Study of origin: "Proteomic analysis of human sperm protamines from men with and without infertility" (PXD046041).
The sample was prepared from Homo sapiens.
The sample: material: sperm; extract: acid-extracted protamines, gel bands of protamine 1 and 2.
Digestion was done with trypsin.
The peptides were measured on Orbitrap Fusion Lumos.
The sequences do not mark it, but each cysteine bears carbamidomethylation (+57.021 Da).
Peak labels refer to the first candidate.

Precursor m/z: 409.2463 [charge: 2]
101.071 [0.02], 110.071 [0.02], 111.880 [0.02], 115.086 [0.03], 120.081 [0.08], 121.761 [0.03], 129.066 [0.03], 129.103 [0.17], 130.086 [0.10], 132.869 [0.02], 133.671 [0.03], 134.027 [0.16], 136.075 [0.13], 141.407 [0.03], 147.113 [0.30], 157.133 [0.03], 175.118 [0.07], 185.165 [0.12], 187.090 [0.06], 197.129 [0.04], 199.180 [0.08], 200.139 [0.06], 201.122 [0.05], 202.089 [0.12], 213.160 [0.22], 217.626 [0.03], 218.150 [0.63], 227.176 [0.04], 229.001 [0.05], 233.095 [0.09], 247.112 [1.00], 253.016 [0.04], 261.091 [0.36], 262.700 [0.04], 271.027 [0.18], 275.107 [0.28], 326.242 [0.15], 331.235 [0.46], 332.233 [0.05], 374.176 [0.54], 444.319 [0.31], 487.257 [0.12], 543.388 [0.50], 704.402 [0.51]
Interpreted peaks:
y1-H2O: 129.103
y1-NH3: 130.086
y1: 147.113
int(LI-CO): 199.180
y2-H2O: 200.139
y2-NH3: 201.122
y2: 218.150
int(LI): 227.176
int(ME-CO): 233.095
int(ME): 261.091
y3: 331.235
b3: 374.176
y4: 444.319
b4: 487.257
y6: 704.402
What it could be:
  IMELIAK: low
  LMEIIAK: low
The I/L forms fit the peaks equally well.
Precursor neutral mass: 816.478 Da